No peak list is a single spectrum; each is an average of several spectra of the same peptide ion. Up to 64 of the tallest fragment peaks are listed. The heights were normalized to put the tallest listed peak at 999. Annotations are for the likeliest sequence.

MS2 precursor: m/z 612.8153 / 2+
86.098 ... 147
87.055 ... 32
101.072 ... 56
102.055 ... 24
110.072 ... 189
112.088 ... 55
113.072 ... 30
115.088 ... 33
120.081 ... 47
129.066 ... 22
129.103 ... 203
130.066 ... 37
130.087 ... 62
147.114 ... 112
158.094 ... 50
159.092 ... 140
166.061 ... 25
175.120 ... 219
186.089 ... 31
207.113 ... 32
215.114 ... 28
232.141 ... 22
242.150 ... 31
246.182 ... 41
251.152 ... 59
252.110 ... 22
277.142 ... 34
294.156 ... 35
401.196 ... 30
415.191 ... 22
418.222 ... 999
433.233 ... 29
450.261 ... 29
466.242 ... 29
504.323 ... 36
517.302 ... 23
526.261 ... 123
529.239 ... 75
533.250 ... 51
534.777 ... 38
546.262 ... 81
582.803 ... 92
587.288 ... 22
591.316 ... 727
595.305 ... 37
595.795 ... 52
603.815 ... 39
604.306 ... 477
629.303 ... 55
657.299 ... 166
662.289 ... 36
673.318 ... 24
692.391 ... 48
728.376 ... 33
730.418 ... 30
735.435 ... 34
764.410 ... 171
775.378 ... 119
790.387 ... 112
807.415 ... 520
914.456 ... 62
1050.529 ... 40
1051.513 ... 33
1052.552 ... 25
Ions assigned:
86.098: immonium L/I
102.055: immonium E
110.072: immonium H
112.088: immonium R-NH3
158.094: y1-NH3
159.092: immonium W
175.120: y1
215.114: y2-NH3
232.141: y2
251.152: b2
401.196: y3-NH3
418.222: y3
433.233: b3-NH3
450.261: b3
533.250: y4
603.815: precursor-H2O^2
604.306: precursor-NH3^2
662.289: y5
692.391: b5
775.378: y6
790.387: b6-NH3
807.415: b6
1050.529: b8
Peptide: IHR(+43.01)LEDWGR
Reliability: 0.99
PTMs: carbamylation on R3
Calculated mass: 1223.6160 Da
From protein: Small ribosomal subunit protein bS6 (rpsF, P02358)
Location: 36-44

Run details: The sample originates from Escherichia coli. Fragmentation: HCD.